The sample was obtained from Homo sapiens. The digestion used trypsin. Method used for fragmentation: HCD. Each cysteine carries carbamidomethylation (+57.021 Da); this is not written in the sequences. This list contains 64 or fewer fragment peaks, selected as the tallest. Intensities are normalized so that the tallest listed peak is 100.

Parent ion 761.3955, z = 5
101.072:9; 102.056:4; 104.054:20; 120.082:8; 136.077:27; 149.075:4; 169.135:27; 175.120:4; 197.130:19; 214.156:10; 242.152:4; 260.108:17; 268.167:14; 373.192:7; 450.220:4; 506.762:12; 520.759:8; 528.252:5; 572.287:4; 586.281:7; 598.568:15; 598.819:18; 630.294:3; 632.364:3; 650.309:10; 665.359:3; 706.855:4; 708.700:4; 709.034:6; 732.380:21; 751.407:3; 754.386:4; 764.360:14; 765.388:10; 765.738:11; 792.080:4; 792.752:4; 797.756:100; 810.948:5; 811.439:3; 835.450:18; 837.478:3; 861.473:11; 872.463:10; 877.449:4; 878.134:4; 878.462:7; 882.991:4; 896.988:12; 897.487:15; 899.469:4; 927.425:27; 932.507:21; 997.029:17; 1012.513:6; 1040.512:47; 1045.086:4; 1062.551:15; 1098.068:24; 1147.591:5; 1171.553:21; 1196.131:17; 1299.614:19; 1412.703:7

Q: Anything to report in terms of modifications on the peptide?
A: No reportable modification.

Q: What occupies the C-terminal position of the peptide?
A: Residue: arginine (R).

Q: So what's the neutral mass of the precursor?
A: (m/z − 1.00728) × 5 = 3801.941 Da.

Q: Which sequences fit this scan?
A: YTERVDYLMQLPVAMEAATNKDELIAYELTRR [99%]

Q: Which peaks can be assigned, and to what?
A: {"y1 +R": 175.12, "y10 2+": 632.36, "y13 2+ +NKD": 810.95, "y14 2+ +T": 861.47, "y15 2+ +A": 896.99, "y16 2+ +A": 932.51, "y17 2+ +E": 997.03, "y18 2+ +M": 1062.55, "y18 3+": 708.70, "y19 2+ +A": 1098.07, "y19 3+": 732.38, "y20 2+ +V": 1147.59, "y21 2+ +P": 1196.13, "y21 3+": 797.76, "y22 3+ +L": 835.45, "y23 3+ +Q": 878.13, "b6": 764.36, "b7 +Y": 927.43, "b8 +L": 1040.51, "b8 2+": 520.76, "b9 +M": 1171.55, "b9 2+": 586.28, "b10 +Q": 1299.61, "b10 2+": 650.31, "b11 +L": 1412.70, "b11 2+": 706.86, "a8": 1012.51, "PV-CO internal": 169.14, "PV internal": 197.13, "QL-CO internal": 214.16, "QL internal": 242.15, "MQ internal": 260.11, "PVA internal": 268.17, "LMQ internal": 373.19, "PVAME internal": 528.25, "immonium Q": 101.07, "immonium E": 102.06, "immonium M": 104.05, "immonium Y": 136.08, "y18 3+ 13C": 709.03, "y23 3+ 13C": 878.46, "y15 2+ 13C": 897.49}

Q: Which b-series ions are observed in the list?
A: b6, b7, b8, b9, b10 and b11.

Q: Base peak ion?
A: Ion: y21 3+. m/z: 797.756. Corresponds to the last 21 residues (PVAMEAATNKDELIAYELTRR), charge 3+.

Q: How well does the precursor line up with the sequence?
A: Referenced to the computed m/z of 761.3887, the error is +9.0 ppm.

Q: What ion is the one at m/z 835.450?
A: m/z 835.450 corresponds to y22 3+, i.e. the last 22 residues (LPVAMEAATNKDELIAYELTRR), charge 3+.